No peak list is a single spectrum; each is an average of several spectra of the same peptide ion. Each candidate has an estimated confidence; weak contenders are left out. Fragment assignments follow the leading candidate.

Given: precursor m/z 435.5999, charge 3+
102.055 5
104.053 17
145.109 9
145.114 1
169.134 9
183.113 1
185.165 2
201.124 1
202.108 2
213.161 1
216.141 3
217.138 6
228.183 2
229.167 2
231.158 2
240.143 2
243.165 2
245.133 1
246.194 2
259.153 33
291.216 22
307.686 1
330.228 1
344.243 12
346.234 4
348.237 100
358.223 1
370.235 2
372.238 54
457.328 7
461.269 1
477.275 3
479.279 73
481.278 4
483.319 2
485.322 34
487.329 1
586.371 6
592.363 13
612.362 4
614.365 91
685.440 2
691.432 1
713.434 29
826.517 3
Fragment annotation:
m/z 291.216: y1 +K[+144.1021]
m/z 348.237: y2 +G
m/z 479.279: y3 +M
m/z 240.143: y3++
m/z 592.363: y4 +L
m/z 691.432: y5 +V
m/z 259.153: b1 +[+144.1021]-N
m/z 372.238: b2 +I
m/z 485.322: b3 +I
m/z 614.365: b4 +E
m/z 713.434: b5 +V
m/z 826.517: b6 +L
m/z 330.228: y2-H2O
m/z 461.269: y3-H2O
m/z 231.158: a1
m/z 344.243: a2
m/z 457.328: a3
m/z 586.371: a4
m/z 685.440: a5
m/z 185.165: internal VL-CO
m/z 213.161: internal VL
m/z 217.138: internal LM-CO
m/z 245.133: internal LM
m/z 102.055: imm. E
m/z 104.053: imm. M
m/z 145.109: whole tag
Call: [+144.1021]-NIIEVLMGK[+144.1021] (prob. 0.99)
Molecular formula: C53[13C]6H105N13[15N]2O15S
Monoisotopic mass: 1303.7777 Da
Share of listed intensity explained: 92%
Bond coverage: 8 of 8
Order not shown by the fragments: none

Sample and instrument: The sample is from Plasmodium falciparum. Precursor fragmentation: HCD.